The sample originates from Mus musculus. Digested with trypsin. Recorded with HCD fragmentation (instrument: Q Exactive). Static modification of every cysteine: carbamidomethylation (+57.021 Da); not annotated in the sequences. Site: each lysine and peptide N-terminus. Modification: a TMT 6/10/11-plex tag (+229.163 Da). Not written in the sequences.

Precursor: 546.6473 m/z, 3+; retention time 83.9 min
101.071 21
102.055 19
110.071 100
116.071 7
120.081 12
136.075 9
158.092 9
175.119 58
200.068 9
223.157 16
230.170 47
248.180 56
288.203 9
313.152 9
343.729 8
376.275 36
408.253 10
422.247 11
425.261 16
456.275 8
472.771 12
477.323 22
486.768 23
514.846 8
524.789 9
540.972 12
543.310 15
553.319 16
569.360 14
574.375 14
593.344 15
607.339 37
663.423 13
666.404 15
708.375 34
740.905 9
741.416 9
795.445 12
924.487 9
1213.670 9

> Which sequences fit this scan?
RSIQEELQHLR
How sure: 0.99

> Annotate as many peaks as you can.
  175.119 y1
  288.203 y2
  425.261 y3
  553.319 y4
  666.404 y5
  795.445 y6
  924.487 y7
  422.247 b5^2
  486.768 b6^2
  543.310 b7^2
  1213.670 b8
  607.339 b8^2
  158.092 y1-17
  456.275 b2-17
  569.360 b3-17
  540.972 precursor-17^3
  101.071 imm Q
  102.055 imm E
  110.071 imm H
  230.170 whole tag

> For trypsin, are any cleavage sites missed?
1 left uncut: after R1.

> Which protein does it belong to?
Plectin (Plec, Q9QXS1), residues 1561 to 1571.

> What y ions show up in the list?
y1, y2, y3, y4, y5, y6 and y7.